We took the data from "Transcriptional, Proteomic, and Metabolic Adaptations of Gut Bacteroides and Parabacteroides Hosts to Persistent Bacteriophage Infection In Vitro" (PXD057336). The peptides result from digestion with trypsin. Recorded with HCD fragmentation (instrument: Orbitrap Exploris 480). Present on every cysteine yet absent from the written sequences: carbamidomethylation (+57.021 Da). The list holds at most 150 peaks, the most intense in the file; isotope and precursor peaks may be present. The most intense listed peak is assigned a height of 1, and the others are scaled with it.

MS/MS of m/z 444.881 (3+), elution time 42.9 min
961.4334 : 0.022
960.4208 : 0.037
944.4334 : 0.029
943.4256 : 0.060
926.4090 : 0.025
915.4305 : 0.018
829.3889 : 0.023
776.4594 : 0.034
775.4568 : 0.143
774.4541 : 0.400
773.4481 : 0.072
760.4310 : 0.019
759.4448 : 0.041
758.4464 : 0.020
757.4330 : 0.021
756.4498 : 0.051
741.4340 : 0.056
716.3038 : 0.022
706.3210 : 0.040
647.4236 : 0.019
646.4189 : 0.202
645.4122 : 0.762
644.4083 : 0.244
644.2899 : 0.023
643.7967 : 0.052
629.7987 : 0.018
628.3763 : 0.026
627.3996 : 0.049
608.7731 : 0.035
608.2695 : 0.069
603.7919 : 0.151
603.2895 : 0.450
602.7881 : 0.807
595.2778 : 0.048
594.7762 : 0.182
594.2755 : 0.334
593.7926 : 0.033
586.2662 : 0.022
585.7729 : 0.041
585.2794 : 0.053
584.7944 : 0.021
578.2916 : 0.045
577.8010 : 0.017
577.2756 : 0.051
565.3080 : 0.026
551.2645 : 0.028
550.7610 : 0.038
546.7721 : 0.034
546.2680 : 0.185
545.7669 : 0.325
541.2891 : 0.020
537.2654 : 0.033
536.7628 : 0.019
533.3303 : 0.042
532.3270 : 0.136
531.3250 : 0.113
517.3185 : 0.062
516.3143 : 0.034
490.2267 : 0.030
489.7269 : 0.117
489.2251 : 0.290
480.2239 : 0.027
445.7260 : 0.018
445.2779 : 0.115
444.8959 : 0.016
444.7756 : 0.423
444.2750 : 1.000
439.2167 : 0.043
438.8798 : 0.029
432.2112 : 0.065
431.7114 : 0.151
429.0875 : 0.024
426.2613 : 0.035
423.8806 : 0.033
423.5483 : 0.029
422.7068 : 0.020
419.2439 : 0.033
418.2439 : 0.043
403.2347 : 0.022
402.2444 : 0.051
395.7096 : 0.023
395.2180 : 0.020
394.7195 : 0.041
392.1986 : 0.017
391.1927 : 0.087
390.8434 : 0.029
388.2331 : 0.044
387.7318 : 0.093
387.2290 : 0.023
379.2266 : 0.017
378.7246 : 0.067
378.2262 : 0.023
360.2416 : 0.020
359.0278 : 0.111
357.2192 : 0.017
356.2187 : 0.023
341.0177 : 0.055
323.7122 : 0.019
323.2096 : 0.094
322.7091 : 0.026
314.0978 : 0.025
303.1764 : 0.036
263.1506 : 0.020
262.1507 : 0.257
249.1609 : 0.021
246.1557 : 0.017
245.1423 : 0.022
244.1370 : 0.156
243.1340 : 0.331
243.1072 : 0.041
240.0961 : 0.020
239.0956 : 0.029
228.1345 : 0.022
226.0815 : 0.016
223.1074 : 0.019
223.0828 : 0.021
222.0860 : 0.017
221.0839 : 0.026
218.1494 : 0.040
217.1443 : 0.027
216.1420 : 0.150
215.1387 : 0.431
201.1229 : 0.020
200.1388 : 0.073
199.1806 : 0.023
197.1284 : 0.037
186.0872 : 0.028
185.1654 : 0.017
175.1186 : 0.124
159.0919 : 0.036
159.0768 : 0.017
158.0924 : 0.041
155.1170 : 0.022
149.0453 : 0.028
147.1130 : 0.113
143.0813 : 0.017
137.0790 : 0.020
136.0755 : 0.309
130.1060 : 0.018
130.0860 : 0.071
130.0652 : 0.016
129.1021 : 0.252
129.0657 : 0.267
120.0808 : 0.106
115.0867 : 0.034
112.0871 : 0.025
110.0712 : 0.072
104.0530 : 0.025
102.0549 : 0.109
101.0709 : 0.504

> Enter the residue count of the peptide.
11 residues in total.

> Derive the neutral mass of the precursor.
By the relation M = (m/z − 1.00728) × 3, M is 1331.621 Da.

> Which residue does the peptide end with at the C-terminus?
R (arginine).

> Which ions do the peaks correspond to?
y1 +R at 175.1186 | y2 +S at 262.1507 | y3 +E at 391.1927 | y4 +W at 577.2756 | y5 +E at 706.3210 | y6²⁺ +R at 431.7114 | y7²⁺ +D at 489.2251 | y8²⁺ +L at 545.7669 | y9²⁺ +N at 602.7881 | b2 +GA at 129.0657 | b3 +N at 243.1072 | y1-NH3 at 158.0924 | y6-H2O²⁺ at 422.7068 | y7-NH3 at 960.4208 | y7-H2O²⁺ at 480.2239 | y8-H2O²⁺ at 536.7628 | y9-NH3²⁺ at 594.2755 | y10-NH3²⁺ at 629.7987 | b3-NH3 at 226.0815 | a2 at 101.0709 | p-H2O³⁺ at 438.8798 | Imm-E at 102.0549 | Imm-R-NH3 at 112.0871 | Imm-W at 159.0919 | y3 13C at 392.1986 | y6²⁺ 13C at 432.2112 | p-H2O³⁺ 13C at 439.2167 | y7²⁺ 13C at 489.7269 | y7²⁺ 13C2 at 490.2267 | y8²⁺ 13C at 546.2680 | y8²⁺ 13C2 at 546.7721 | y9-NH3²⁺ 13C at 594.7762 | y9-NH3²⁺ 13C2 at 595.2778 | y9²⁺ 13C at 603.2895 | y9²⁺ 13C2 at 603.7919

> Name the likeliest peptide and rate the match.
GANLDREWESR
Match probability: 99%
Other candidates: none

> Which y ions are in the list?
y1, y2, y3, y4, y5, y6, y7, y8 and y9.